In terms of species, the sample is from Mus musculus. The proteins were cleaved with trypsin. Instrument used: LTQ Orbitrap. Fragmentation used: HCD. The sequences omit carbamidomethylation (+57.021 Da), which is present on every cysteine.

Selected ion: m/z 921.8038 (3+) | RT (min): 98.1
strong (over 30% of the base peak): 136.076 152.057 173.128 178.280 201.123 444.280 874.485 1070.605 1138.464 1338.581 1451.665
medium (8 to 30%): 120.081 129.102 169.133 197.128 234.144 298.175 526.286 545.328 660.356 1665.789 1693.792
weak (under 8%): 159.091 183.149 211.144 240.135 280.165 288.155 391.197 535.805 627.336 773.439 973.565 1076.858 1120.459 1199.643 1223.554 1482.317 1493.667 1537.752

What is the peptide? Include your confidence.
TVSTDEERFASDLIEPVTLDTPLSK - 99%

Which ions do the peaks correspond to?
234.144 [y2], 444.280 [y4], 545.328 [y5], 660.356 [y6], 773.439 [y7], 874.485 [y8], 973.565 [y9], 1070.605 [y10], 535.805 [y10++], 1199.643 [y11], 201.123 [b2], 288.155 [b3], 1223.554 [b11], 1338.581 [b12], 1451.665 [b13], 1693.792 [b15], 129.102 [y1-H2O], 173.128 [a2], 1665.789 [a15], 169.133 [internal PV-CO], 183.149 [internal PL-CO], 197.128 [internal PV], 211.144 [internal PL], 280.165 [internal PVT-H2O], 298.175 [internal PVT], 526.286 [internal PVTLD], 627.336 [internal PVTLDT], 120.081 [imm F]

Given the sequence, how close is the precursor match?
Calc. m/z 921.8027, error +1.2 ppm.

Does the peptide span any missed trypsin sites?
1; cleavage was missed after R8.